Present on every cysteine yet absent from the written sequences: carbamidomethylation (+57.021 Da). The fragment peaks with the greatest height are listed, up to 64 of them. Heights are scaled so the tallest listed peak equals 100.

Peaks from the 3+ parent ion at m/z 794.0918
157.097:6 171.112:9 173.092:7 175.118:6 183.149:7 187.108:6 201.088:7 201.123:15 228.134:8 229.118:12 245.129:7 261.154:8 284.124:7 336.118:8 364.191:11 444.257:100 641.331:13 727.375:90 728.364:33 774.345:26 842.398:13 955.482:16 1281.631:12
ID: ASECAIAAILVGLGVLDPADPATR
Est. probability: 90%
PTMs: only the fixed ones
Formula: C103H174N28O34S
Calculated mass: 2379.2468 Da
Mass error: +2.8 ppm
Protein: L-asparaginase, thermolabile family (SPO3349, Q5LN63)
Location: 283-306
Precursor neutral mass: 2379.254 Da
Order taken from the database: A1-A8, I9-V15, P18-D20, P21-T23
Ion assignments:
157.097 6 internal VG
171.112 9 internal GL
173.092 7 internal AT
175.118 6 y(1)
183.149 7 none
187.108 6 none
201.088 7 none
201.123 15 internal LD-CO
228.134 8 internal GLG
229.118 12 internal LD
245.129 7 none
261.154 8 none
284.124 7 internal DPA
336.118 8 none
364.191 11 y(7)++
444.257 100 y(4)
641.331 13 none
727.375 90 y(7)
728.364 33 none
774.345 26 b(8)
842.398 13 y(8)
955.482 16 y(9)
1281.631 12 none

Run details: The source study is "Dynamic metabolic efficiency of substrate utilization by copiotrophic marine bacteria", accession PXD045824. Species in the dataset: Alteromonas macleodii and Ruegeria pomeroyi DSS-3. The digestion used trypsin. Spectrometer: Orbitrap Fusion.